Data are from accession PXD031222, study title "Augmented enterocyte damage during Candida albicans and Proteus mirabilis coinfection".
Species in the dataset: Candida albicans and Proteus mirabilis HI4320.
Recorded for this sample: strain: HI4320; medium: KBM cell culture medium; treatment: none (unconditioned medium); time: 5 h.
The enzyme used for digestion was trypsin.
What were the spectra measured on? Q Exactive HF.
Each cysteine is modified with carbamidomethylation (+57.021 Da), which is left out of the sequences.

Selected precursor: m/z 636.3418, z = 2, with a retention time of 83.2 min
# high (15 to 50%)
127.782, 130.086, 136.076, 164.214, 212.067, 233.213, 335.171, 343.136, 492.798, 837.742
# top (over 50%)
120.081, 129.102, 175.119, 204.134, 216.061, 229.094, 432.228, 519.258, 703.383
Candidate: NNNLLALSPMGK, 99%
Modified residues: none
Molecular formula: C54H94N16O17S
Error: -1.0 ppm
Explained intensity: 56%
Backbone bonds with an ion: 7 of 11
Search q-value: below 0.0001
Source protein: Cys regulon transcriptional activator ( LysR-family transcriptional regulator) (cysB, B4F187)
Location: 53-64
Species: Proteus mirabilis
Residues the ladder does not order: A6-L7, G11-K12
Interpreted peaks: 204.134 is y2 | 335.171 is y3 | 432.228 is y4 | 519.258 is y5 | 703.383 is y7 | 229.094 is b2 | 343.136 is b3 | 129.102 is y1-H2O | 130.086 is y1-NH3 | 212.067 is b2-NH3